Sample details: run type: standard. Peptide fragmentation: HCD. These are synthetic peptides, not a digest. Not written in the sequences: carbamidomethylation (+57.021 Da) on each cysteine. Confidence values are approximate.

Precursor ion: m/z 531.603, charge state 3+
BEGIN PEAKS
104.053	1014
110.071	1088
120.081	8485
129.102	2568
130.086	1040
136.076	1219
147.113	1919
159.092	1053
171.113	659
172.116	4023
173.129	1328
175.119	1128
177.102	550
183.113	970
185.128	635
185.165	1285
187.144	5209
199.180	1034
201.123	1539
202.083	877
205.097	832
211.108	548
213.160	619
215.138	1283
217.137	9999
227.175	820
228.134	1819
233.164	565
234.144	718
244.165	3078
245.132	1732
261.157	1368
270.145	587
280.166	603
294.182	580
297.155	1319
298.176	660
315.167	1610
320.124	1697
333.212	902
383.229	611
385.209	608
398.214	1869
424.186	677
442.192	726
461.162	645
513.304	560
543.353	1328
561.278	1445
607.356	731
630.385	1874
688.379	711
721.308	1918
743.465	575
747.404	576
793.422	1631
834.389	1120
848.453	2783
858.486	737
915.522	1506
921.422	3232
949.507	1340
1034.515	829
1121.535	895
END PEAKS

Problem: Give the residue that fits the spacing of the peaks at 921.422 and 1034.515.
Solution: Peak-to-peak difference 113.093; matches leucine or isoleucine (L/I), residue mass 113.084.

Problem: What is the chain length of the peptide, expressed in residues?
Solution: A total of 13 residues.

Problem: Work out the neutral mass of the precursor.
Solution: Result 1591.787 Da; calc: (m/z − 1.00728) × 3.

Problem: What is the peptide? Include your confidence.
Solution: MILNSLSLCYHNK (99%)

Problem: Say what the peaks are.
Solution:
217.137 a2+
921.422 y7+
129.102 y1-H2O+
147.113 y1+
721.308 y5+
398.214 y3+
245.132 b2+
315.167 int(LNS)
561.278 y4+
261.157 y2+
297.155 int(LNS-H2O)
136.076 imm(Y)
834.389 y6+
110.071 imm(H)
130.086 y1-NH3+
104.053 imm(M)
1121.535 y9+
1034.515 y8+
461.162 int(CYH)

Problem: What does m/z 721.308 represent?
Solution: m/z 721.308 corresponds to y5+, i.e. the last 5 residues (CYHNK), charge 1+.

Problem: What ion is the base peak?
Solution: For m/z 217.137, the assignment is a2+: the first 2 residues (MI), charge 1+, minus CO.